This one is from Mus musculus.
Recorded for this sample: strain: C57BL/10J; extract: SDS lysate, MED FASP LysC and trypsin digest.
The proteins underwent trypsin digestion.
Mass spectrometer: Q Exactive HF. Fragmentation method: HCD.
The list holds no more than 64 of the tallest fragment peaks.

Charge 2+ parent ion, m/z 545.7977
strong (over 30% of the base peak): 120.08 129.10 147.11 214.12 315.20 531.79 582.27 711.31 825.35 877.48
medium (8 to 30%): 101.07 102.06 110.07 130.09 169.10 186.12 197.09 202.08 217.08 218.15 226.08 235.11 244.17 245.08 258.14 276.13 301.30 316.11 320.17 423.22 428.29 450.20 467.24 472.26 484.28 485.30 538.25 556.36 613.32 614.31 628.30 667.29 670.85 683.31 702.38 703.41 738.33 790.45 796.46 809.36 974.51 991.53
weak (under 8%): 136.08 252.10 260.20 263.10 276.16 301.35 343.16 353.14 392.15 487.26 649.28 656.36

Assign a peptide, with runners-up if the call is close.
VNSSFQLPAK (0.99)

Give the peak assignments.
101.07 [Imm-Q]; 120.08 [Imm-F]; 129.10 [y1-H2O]; 130.09 [y1-NH3]; 147.11 [y1]; 186.12 [a2]; 197.09 [b2-NH3]; 214.12 [b2]; 218.15 [y2]; 315.20 [y3]; 428.29 [y4]; 450.20 [int(SSFQ)]; 487.26 [y9-H2O(2+)]; 703.41 [y6]; 790.45 [y7]; 877.48 [y8]; 991.53 [y9]
Probable second peptide in the scan: RYFDENAAEDFEK [z=3] - 276.16 [y2]; 320.17 [b2]; 423.22 [y3]; 467.24 [b3]; 538.25 [y4]; 582.27 [b4]; 667.29 [y5]; 711.31 [b5]; 738.33 [y6]; 809.36 [y7]; 825.35 [b6]